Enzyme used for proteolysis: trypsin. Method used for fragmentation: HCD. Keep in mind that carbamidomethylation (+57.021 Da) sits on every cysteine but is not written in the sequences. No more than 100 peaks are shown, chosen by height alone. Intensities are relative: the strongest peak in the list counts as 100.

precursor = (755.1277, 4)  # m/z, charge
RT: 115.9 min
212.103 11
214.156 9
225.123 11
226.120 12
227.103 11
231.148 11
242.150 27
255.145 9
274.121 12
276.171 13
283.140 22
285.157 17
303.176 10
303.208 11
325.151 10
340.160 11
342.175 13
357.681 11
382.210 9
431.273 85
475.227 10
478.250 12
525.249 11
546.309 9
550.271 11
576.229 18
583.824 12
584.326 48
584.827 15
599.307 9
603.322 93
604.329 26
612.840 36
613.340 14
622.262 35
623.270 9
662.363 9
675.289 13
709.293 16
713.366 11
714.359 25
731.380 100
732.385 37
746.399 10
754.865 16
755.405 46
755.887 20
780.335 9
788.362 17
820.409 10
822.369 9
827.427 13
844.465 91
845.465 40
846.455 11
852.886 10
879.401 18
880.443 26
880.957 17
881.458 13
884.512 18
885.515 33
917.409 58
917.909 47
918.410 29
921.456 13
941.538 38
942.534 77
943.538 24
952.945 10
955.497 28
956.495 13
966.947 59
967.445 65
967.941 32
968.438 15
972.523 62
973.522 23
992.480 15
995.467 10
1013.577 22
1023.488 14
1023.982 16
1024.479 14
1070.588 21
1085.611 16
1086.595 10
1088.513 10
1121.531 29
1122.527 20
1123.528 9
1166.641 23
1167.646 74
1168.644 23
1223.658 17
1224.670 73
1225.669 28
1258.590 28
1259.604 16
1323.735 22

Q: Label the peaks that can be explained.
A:
431.273: y3
546.309: y4
603.322: y5
731.380: y6
844.465: y7
972.523: y8
1085.611: y9
880.443: y15²⁺
276.171: b2
622.262: b5
780.335: b7
879.401: b8
992.480: b9
1121.531: b10
1258.590: b11
852.886: b15²⁺
917.409: b16²⁺
966.947: b17²⁺
1023.488: b18²⁺
713.366: y6-H2O
714.359: y6-NH3
357.681: y6-NH3²⁺
827.427: y7-NH3
955.497: y8-NH3
478.250: y8-NH3²⁺
1167.646: y10-NH3
584.326: y10-NH3²⁺
214.156: IQ-CO internal
227.103: PE internal
242.150: IQ internal
576.229: PEYGE internal
584.827: y10-NH3²⁺ iso1
604.329: y5 iso1
623.270: b5 iso1
732.385: y6 iso1
845.465: y7 iso1
917.909: b16²⁺ iso1
918.410: b16²⁺ iso2
956.495: y8-NH3 iso1
967.445: b17²⁺ iso1
967.941: b17²⁺ iso2
968.438: b17²⁺ iso3
973.522: y8 iso1
1023.982: b18²⁺ iso1
1024.479: b18²⁺ iso2
1122.527: b10 iso1
1123.528: b10 iso2
1168.644: y10-NH3 iso1
1259.604: b11 iso1

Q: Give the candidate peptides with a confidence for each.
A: KFACN[Deamidated]GTVIEHPEYGEVIQLQGDQRK (0.99)
Probably co-isolated: GQVGPGAGPLELEGVK [z=2] - b3 285.157, b4 342.175, y8 884.512, y12 1166.641, y13 1223.658